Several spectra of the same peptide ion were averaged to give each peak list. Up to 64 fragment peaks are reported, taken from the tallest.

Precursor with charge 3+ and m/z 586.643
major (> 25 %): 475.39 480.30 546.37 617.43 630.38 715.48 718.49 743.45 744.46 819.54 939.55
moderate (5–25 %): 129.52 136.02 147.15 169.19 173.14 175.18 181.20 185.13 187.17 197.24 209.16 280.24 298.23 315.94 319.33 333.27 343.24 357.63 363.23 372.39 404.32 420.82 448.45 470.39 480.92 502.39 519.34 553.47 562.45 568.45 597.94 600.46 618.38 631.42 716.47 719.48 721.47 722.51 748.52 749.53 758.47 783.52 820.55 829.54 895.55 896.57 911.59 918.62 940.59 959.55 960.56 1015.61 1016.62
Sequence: RSEEQLPVTTAAAAGTR (confidence 99%)
Calculated monoisotopic mass: 1756.9068 Da; Intensity explained: 60%
Fragment matches: y1+ = 175.18, y3+ = 333.27, y4+ = 404.32, y5+ = 475.39, y6+ = 546.37, y7+ = 617.43, y8+ = 718.49, y9+ = 819.54, y10+ = 918.62, y11+ = 1015.61, b3++ = 187.17, b4+ = 502.39, b5+ = 630.38, b5++ = 315.94, b6+ = 743.45, b6++ = 372.39, b7++ = 420.82, b8+ = 939.55, b8++ = 470.39, b10-H2O++ = 562.45, b11-H2O++ = 597.94, b16-H2O++ = 783.52, a6+ = 715.48, y7+ 13C = 618.38, b5+ 13C = 631.42, y8+ 13C = 719.48, b6+ 13C = 744.46, y9+ 13C = 820.55, b8+ 13C = 940.59, y11+ 13C = 1016.62

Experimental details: Organism: Zea mays. Fragmentation method: HCD. Fragment masses are of low resolution, good to about 0.5 m/z.